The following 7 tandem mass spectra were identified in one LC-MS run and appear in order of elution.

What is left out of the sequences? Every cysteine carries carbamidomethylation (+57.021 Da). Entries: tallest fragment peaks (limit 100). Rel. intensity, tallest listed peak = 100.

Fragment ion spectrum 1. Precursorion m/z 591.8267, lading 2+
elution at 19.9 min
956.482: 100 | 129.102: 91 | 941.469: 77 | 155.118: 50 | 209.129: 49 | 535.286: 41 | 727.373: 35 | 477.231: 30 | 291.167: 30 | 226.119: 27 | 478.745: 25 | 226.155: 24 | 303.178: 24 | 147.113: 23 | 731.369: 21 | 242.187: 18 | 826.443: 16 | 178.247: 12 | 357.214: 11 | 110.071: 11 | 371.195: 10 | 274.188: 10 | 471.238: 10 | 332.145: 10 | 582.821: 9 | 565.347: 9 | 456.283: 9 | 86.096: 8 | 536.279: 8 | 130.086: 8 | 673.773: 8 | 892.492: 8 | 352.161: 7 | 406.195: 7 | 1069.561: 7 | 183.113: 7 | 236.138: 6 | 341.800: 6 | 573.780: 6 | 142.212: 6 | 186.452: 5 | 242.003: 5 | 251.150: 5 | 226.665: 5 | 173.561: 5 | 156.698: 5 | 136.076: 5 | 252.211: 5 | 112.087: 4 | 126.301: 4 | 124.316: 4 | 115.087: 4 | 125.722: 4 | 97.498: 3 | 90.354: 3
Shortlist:
1. LKDVHIADGSK, almost certain
Calculated mass: 1181.6404 Da
Assignments: y1 (147.113); y3 (291.167); y4 (406.195); y5 (477.231); y7 (727.373); y8 (826.443); y9 (941.469); y9(2+) (471.238); y10 (1069.561); y10(2+) (535.286); b2 (242.187); b3 (357.214); b4 (456.283); b8 (892.492); y1-18 (129.102); y1-17 (130.086); precursor-18(2+) (582.821); internal DVH (352.161); imm. L/I (86.096); imm. H (110.071)

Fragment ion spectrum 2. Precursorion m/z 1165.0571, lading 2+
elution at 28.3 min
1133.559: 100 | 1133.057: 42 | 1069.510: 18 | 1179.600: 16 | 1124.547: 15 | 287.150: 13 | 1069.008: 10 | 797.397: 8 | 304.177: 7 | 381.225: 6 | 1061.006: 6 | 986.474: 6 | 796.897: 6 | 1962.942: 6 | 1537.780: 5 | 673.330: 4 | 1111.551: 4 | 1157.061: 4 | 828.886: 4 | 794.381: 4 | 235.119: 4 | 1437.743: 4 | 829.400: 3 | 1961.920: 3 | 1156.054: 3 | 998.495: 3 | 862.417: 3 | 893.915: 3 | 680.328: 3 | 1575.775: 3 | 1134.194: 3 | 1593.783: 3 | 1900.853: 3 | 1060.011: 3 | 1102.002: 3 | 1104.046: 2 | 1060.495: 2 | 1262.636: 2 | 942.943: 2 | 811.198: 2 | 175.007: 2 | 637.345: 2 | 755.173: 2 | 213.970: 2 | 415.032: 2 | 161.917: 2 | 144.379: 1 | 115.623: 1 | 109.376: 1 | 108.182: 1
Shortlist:
1. FRPTYEM(ox)YARPIDEYPHK, highly likely
Calculated mass: 2328.0997 Da; Source protein: Urocanate hydratase (hutU, A0A2A6EE48)
Assignments: y3 (381.225); y5 (673.330); y8 (998.495); b2 (304.177); b6 (794.381); b13(2+) (828.886); b2-17 (287.150); precursor-64(2+) (1133.057); precursor-18(2+) (1156.054); precursor-64(2+) iso1 (1133.559)

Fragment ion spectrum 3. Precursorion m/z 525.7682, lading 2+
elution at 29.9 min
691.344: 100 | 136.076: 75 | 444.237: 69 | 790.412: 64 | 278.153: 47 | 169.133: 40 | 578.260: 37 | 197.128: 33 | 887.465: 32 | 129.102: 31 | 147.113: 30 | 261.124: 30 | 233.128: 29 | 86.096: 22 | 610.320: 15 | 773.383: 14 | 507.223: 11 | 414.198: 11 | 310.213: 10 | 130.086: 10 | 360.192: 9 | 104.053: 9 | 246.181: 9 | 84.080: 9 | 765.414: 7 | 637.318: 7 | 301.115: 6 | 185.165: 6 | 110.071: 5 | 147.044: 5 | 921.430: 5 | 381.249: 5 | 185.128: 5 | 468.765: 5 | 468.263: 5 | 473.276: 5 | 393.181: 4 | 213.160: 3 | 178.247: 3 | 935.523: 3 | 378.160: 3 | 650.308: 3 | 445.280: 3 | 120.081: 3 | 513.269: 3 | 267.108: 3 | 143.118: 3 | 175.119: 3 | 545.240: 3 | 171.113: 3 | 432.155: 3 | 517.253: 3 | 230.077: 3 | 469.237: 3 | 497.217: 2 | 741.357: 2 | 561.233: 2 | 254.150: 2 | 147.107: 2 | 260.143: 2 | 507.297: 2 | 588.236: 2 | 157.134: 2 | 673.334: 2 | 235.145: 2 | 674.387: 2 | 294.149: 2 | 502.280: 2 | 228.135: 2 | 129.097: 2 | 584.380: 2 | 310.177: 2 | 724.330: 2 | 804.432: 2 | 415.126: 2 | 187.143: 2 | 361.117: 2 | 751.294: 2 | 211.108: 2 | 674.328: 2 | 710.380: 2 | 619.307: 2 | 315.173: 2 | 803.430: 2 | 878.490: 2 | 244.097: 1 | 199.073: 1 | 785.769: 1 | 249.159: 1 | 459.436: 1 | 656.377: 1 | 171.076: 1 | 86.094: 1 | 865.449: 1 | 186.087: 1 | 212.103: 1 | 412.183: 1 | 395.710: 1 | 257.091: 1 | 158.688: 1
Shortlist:
1. YPVLANDMK, almost certain
Calculated mass: 1049.5216 Da
Assignments: y1 (147.113); y2 (278.153); y3 (393.181); y4 (507.223); y5 (578.260); y6 (691.344); y7 (790.412); y7(2+) (395.710); y8 (887.465); y8(2+) (444.237); b2 (261.124); b3 (360.192); b4 (473.276); b7 (773.383); y1-18 (129.102); y1-17 (130.086); y2-18 (260.143); y5-17 (561.233); y6-18 (673.334); a2 (233.128); a4 (445.280); precursor-17(2+) (517.253); internal LA-28 (157.134); internal PV-28 (169.133); internal LA (185.128); internal VL-28 (185.165); internal AN (186.087); internal PV (197.128); internal VL (213.160); internal ND (230.077); internal AND (301.115); internal PVL (310.213); internal NDM (361.117); internal PVLA (381.249); internal LAND (414.198); internal ANDM (432.155); internal PVLAND (610.320); imm. K-17 (84.080); imm. L/I (86.096); imm. M (104.053); imm. Y (136.076)
Further peaks fit a co-eluting peptide: LGIKFDEVK, charge 2, m/z 524.81; its peaks: b2 (171.113); y2 (246.181); y5 (637.318); b6 (674.387); y6 (765.414); b7 (803.430); y8 (935.523)

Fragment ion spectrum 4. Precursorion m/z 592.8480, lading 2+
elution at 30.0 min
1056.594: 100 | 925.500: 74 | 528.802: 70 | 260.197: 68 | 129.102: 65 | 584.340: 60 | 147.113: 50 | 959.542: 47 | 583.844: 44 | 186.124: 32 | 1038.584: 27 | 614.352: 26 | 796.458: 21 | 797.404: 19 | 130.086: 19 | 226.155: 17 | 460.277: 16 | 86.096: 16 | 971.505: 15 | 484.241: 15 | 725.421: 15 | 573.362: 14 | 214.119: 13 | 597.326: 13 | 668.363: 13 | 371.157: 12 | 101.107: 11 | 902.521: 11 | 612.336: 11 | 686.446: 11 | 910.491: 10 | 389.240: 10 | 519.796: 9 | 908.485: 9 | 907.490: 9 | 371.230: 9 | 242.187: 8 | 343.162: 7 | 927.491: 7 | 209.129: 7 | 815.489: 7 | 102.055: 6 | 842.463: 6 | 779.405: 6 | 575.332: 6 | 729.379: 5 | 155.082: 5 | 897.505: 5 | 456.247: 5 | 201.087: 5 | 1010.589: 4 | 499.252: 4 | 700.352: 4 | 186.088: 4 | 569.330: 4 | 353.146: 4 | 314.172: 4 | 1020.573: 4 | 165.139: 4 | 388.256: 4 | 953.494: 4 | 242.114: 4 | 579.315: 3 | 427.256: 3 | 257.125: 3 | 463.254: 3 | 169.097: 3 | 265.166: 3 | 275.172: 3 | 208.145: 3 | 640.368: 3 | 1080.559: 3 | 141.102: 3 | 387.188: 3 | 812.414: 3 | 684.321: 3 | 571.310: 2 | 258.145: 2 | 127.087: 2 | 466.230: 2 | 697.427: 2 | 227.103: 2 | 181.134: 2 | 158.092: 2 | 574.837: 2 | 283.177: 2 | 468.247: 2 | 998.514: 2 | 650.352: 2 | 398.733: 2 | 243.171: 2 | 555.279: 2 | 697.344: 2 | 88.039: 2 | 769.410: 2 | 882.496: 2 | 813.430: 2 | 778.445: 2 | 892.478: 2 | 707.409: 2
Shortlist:
1. KPGSEILAELK, almost certain
Calculated mass: 1183.6812 Da
Assignments: y1 (147.113); y2 (260.197); y3 (389.240); y4 (460.277); y5 (573.362); y6 (686.446); y7 (815.489); y8 (902.521); y9 (959.542); y10 (1056.594); y10(2+) (528.802); b2 (226.155); b3 (283.177); b5 (499.252); b6 (612.336); b7 (725.421); b8 (796.458); b8(2+) (398.733); b9 (925.500); b9(2+) (463.254); b10 (1038.584); b10(2+) (519.796); y1-18 (129.102); y1-17 (130.086); y2-18 (242.187); y2-17 (243.171); y3-18 (371.230); b2-18 (208.145); b2-17 (209.129); b3-18 (265.166); b7-18 (707.409); b8-18 (778.445); b9-18 (907.490); b10-18 (1020.573); a1 (101.107); a7 (697.427); a9 (897.505); a10 (1010.589); precursor-18(2+) (583.844); precursor-17(2+) (584.340); internal PG-28 (127.087); internal PG (155.082); internal AE (201.087); internal PGS (242.114); internal LAE (314.172); internal PGSE (371.157); internal GSEI (387.188); internal EILA (427.256); internal PGSEI (484.241); internal PGSEIL (597.326); imm. L/I (86.096); imm. E (102.055); b9-18 iso1 (908.485)

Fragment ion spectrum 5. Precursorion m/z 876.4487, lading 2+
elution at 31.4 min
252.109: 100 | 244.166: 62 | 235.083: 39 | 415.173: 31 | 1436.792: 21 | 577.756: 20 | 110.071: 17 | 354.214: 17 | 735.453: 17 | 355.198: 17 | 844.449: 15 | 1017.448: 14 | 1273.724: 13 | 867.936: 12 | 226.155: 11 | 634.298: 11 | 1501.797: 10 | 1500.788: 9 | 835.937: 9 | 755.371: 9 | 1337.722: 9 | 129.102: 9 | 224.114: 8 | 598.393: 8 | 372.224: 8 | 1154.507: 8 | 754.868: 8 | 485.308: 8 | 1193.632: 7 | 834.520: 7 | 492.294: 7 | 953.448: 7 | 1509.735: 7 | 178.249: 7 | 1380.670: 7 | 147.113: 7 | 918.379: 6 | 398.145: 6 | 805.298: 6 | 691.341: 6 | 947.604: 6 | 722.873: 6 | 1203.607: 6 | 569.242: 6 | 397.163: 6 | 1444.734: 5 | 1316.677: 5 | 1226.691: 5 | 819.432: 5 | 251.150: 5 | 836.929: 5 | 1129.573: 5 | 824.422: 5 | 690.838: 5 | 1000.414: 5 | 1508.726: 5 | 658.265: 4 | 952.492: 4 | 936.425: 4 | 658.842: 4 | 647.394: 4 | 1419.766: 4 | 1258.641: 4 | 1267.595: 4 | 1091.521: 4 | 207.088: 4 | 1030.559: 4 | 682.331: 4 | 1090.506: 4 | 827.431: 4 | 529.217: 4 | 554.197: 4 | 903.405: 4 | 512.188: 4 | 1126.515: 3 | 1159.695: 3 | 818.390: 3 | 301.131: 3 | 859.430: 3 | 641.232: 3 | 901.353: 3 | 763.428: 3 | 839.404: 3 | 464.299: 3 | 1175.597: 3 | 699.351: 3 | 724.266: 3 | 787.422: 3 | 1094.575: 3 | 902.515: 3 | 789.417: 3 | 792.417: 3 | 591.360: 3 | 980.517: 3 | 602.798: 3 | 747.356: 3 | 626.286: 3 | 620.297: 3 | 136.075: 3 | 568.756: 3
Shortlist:
1. NHYNEM(ox)LVHLLQPK, almost certain
Calculated mass: 1750.8825 Da
Assignments: y1 (147.113); y2 (244.166); y3 (372.224); y4 (485.308); y5 (598.393); y6 (735.453); y7 (834.520); y8 (947.604); y11 (1337.722); y12 (1500.788); y13(2+) (819.432); b2 (252.109); b3 (415.173); b4 (529.217); b5 (658.265); b6 (805.298); b7 (918.379); b8 (1017.448); b9 (1154.507); b9(2+) (577.756); b10 (1267.595); b10(2+) (634.298); b11 (1380.670); b11(2+) (690.838); b12 (1508.726); b12(2+) (754.868); y1-18 (129.102); y2-18 (226.155); y3-18 (354.214); y3-17 (355.198); y11-64 (1273.724); y12-64 (1436.792); b2-17 (235.083); b3-18 (397.163); b3-17 (398.145); b4-17 (512.188); b5-17 (641.232); b7-17 (901.353); b8-64 (953.448); b8-17 (1000.414); b9-64 (1090.506); b9-18(2+) (568.756); b9-17(2+) (569.242); b11-64 (1316.677); b11-17(2+) (682.331); b12-64 (1444.734); a2 (224.114); a9 (1126.515); precursor-64(2+) (844.449); precursor-17(2+) (867.936); internal HL (251.150); internal HY (301.131); internal HLLQ (492.294); imm. H (110.071); imm. Y (136.075); b11(2+) iso1 (691.341); b12(2+) iso1 (755.371); y12 iso1 (1501.797); b12 iso1 (1509.735)

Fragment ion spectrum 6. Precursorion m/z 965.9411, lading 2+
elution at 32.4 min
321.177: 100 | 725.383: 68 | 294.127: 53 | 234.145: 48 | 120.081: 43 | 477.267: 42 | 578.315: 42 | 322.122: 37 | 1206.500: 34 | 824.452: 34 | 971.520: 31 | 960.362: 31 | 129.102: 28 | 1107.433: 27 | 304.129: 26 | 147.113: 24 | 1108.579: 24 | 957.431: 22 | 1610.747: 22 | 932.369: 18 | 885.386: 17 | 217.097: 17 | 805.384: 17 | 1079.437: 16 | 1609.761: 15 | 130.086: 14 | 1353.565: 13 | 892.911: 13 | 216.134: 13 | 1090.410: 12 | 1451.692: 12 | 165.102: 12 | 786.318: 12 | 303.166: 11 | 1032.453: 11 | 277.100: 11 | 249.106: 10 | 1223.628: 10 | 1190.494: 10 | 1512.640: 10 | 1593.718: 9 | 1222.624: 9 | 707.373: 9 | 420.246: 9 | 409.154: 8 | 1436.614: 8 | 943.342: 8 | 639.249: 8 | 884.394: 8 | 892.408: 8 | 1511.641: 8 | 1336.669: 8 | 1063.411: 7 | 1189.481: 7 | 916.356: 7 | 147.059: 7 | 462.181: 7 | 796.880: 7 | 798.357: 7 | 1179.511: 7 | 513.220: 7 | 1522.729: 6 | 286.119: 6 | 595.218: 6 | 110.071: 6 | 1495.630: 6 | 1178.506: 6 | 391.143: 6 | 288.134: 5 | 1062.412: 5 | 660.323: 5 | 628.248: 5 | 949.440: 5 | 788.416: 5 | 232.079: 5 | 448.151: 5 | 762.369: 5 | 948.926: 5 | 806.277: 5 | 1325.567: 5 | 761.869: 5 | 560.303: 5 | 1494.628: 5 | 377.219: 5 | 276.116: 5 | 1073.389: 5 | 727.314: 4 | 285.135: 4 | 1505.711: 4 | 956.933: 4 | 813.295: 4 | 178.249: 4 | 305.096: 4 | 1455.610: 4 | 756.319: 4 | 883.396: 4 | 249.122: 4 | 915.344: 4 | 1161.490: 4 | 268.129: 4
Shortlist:
1. FCSADNNHFIFTGVSSK, almost certain
Calculated mass: 1929.8679 Da
Assignments: y1 (147.113); y2 (234.145); y3 (321.177); y4 (420.246); y5 (477.267); y6 (578.315); y7 (725.383); y16(2+) (892.408); b10 (1206.500); b11 (1353.565); b13 (1511.641); b13(2+) (756.319); y1-18 (129.102); y1-17 (130.086); y2-18 (216.134); y3-18 (303.166); y6-18 (560.303); y7-18 (707.373); y16-18(2+) (883.396); b10-17 (1189.481); b12-18 (1436.614); a10 (1178.506); a11 (1325.567); precursor-18(2+) (956.933); precursor-17(2+) (957.431); internal FT (249.122); internal HF (285.135); internal NNHF (513.220); imm. H (110.071); imm. F (120.081); y16(2+) iso1 (892.911); a10 iso1 (1179.511); b10-17 iso1 (1190.494); b13 iso1 (1512.640)

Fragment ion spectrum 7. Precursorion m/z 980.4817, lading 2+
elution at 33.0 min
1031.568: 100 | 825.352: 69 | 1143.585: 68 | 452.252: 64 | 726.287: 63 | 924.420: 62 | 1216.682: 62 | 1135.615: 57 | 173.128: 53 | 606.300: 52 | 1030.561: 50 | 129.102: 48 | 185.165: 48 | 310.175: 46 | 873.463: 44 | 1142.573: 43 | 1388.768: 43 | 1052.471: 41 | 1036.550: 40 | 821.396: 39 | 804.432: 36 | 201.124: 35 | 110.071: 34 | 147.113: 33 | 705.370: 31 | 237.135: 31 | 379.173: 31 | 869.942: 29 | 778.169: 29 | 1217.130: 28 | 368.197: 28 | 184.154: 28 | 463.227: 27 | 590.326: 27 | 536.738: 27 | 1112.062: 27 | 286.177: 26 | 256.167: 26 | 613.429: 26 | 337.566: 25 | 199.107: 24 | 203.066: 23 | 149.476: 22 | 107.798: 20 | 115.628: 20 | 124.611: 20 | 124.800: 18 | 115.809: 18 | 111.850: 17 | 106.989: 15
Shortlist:
1. SEEWGHVVQQNTIAAYK, highly likely
Calculated mass: 1958.9486 Da
Assignments: y1 (147.113); y2 (310.175); y4 (452.252); y9 (1036.550); y10 (1135.615); b6 (726.287); b7 (825.352); b8 (924.420); b9 (1052.471); y1-18 (129.102); y11-18 (1216.682); internal IAA (256.167); internal TIA (286.177); imm. H (110.071)

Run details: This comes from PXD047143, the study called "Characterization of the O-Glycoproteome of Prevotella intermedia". The sample was prepared from Prevotella intermedia ATCC 25611 = DSM 20706. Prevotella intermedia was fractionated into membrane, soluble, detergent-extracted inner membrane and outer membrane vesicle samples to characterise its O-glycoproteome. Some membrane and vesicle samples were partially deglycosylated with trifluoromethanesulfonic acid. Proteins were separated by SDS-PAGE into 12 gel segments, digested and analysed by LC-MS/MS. Sample conditions: strain: ATCC 25611. Digest: trypsin. The instrument in this experiment was Orbitrap Fusion Lumos.